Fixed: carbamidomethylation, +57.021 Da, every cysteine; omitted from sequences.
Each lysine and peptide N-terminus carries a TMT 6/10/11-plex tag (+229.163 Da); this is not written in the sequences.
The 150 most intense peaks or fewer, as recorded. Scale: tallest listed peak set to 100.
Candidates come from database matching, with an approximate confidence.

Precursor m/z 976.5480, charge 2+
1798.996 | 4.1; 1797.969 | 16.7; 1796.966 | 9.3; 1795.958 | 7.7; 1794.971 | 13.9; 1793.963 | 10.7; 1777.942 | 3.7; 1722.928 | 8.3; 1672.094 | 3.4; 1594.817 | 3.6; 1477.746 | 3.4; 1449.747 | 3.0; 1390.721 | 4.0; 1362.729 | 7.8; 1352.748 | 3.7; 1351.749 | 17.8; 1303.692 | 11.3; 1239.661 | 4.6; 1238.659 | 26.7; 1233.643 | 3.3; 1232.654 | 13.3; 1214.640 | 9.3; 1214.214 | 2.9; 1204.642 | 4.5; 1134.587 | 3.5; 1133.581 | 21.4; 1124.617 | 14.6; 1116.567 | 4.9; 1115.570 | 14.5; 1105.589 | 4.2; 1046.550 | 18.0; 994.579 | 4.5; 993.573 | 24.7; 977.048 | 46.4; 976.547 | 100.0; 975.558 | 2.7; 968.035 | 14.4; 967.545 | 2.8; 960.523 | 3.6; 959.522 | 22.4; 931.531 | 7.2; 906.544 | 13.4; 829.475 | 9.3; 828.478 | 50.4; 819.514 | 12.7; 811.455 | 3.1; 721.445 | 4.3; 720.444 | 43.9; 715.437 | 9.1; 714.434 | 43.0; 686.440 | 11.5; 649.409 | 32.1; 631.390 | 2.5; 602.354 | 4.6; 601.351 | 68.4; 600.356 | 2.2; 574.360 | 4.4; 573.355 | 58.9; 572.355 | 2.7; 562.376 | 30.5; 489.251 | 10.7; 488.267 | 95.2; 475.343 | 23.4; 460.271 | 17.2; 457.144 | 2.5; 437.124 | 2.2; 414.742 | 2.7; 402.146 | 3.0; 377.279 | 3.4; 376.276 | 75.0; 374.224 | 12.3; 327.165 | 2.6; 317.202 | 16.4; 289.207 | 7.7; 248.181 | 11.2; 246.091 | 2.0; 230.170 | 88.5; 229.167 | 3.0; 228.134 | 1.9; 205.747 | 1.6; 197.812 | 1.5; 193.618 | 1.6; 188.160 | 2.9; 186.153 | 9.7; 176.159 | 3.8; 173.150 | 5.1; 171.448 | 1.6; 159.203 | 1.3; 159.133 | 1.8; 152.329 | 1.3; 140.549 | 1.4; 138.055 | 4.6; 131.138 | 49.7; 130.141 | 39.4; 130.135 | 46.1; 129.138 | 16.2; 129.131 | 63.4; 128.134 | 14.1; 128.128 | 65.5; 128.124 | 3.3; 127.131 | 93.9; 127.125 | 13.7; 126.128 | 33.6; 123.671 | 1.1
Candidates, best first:
- SGNIINMSSVASSVK (99%)
Mods: only the fixed ones
Calculated monoisotopic mass: 1951.0814 Da
Error: +0.0 ppm
Intensity explained: 89%
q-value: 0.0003
From protein: Dehydrogenase/reductase SDR family member 6 (BDH2, Q9BUT1)
Protein's organism: Homo sapiens
Order taken from the database: none
Matched peaks: 126.128 reporter ion | 127.125 reporter ion | 127.131 reporter ion | 128.124 reporter ion | 128.128 reporter ion | 128.134 reporter ion | 129.131 reporter ion | 129.138 reporter ion | 130.135 reporter ion | 130.141 reporter ion | 131.138 reporter ion | 228.134 internal NI | 230.170 whole tag | 246.091 internal NM | 289.207 a_1 | 317.202 b_1 | 374.224 b_2 | 376.276 y_1 | 377.279 y_1 iso1 | 460.271 a_3 | 475.343 y_2 | 488.267 b_3 | 562.376 y_3 | 573.355 a_4 | 574.360 a_4 iso1 | 601.351 b_4 | 602.354 b_4 iso1 | 649.409 y_4 | 686.440 a_5 | 714.434 b_5 | 715.437 b_5 iso1 | 720.444 y_5 | 721.445 y_5 iso1 | 811.455 b_6-NH3 | 819.514 y_6 | 828.478 b_6 | 829.475 b_6 iso1 | 906.544 y_7 | 959.522 b_7 | 960.523 b_7 iso1 | 967.545 precursor-H2O²⁺ | 968.035 precursor-NH3²⁺ | 976.547 precursor²⁺ | 977.048 precursor²⁺ iso1 | 993.573 y_8 | 994.579 y_8 iso1 | 1046.550 b_8 | 1105.589 a_9 | 1115.570 b_9-H2O | 1116.567 b_9-H2O iso1 | 1124.617 y_9 | 1133.581 b_9 | 1134.587 b_9 iso1 | 1214.640 b_10-H2O | 1232.654 b_10 | 1238.659 y_10 | 1239.661 y_10 iso1 | 1303.692 b_11 | 1351.749 y_11 | 1352.748 y_11 iso1 | 1362.729 a_12 | 1390.721 b_12 | 1449.747 a_13 | 1477.746 b_13

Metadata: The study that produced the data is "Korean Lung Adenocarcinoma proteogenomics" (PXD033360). Taxon: Homo sapiens. Sample conditions: material: lung tissue; clinical group: never-smoker lung adenocarcinoma without EGFR or ALK alteration; extract: tryptic peptides, high-pH reversed-phase fraction, global proteome; fraction: 14. Peptides were generated by digestion with trypsin. Instrument used: Q Exactive. Fragmentation used: HCD.